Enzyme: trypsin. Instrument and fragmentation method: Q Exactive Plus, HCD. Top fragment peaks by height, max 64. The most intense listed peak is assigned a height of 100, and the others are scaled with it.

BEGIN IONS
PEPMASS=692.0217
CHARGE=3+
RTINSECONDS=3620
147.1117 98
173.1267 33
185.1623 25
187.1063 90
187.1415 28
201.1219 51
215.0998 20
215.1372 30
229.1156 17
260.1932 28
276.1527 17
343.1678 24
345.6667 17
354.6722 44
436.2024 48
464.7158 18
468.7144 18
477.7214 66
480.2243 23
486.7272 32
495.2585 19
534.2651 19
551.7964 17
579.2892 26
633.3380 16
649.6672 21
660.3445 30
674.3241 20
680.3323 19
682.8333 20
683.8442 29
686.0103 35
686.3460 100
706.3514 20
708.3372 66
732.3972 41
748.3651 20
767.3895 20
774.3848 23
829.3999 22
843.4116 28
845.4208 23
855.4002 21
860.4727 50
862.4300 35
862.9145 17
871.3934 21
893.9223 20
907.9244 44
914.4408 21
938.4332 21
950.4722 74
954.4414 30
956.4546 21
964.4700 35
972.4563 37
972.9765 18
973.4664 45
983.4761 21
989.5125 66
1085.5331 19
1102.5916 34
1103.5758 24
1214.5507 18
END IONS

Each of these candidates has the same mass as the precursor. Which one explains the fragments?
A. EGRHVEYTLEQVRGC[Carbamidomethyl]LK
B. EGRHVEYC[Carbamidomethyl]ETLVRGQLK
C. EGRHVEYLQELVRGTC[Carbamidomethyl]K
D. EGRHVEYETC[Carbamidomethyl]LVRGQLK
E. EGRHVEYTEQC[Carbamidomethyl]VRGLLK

The peptide is EGRHVEYTLEQVRGC[Carbamidomethyl]LK (A). The matched b and y ions number 20 for A, 11 for B, 9 for C, 11 for D and 16 for E.

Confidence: 98%
Marked peaks:
147.1117 → y1
187.1415 → internal TL-CO
201.1219 → internal VE-CO
215.1372 → internal TL
229.1156 → internal VE
260.1932 → y2
343.1678 → b3
345.6667 → b6-H2O 2+
354.6722 → b6 2+
436.2024 → b7 2+
477.7214 → b8-H2O 2+
480.2243 → b4
486.7272 → b8 2+
495.2585 → y8 2+
534.2651 → b9-H2O 2+
551.7964 → y9 2+
579.2892 → b5
633.3380 → y5
683.8442 → y11 2+
686.0103 → parent-H2O 3+
686.3460 → parent-NH3 3+
708.3372 → b6
732.3972 → y6
748.3651 → y12 2+
860.4727 → y7
871.3934 → b7
907.9244 → b15 2+
954.4414 → b8-H2O
964.4700 → b16 2+
972.4563 → b8
973.4664 → b8 isotope
989.5125 → y8
1085.5331 → b9
1102.5916 → y9
1214.5507 → b10